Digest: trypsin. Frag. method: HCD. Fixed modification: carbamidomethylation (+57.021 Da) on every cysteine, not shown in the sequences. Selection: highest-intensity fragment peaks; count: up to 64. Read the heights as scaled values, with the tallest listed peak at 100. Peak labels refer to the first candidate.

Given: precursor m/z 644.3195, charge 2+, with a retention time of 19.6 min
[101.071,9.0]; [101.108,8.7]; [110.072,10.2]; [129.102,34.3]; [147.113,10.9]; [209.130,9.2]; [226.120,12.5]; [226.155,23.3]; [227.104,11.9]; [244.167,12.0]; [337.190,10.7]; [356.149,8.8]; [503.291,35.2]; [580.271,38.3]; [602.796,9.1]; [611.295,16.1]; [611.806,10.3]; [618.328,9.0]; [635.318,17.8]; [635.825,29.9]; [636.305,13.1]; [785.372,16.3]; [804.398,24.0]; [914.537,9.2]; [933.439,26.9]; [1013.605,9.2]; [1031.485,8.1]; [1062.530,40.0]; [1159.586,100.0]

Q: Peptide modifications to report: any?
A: Nope.

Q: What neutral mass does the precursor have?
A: 1286.624 Da, calculated as (m/z − 1.00728) × 2.

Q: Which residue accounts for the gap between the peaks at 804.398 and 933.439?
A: The gap comes to 129.041. The residue that fits is glutamate (E), residue mass 129.043.

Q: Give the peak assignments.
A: a1 (101.108), y1-H2O (129.102), y1 (147.113), b2-NH3 (209.130), b2 (226.155), b3-H2O (337.190), y4 (503.291), y9++ (580.271), precursor-H2O++ (635.318), y6 (804.398), y7 (933.439)

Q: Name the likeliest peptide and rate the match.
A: KPEEWDERAK (confidence 99%)

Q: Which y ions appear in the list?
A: y1, y4, y6, y7 and y9.

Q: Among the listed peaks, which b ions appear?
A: b2.

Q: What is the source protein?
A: Calmegin (CLGN, O14967), residues 274 to 283.

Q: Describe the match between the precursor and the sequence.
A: The deviation from the calculated m/z of 644.3200 is -0.8 ppm.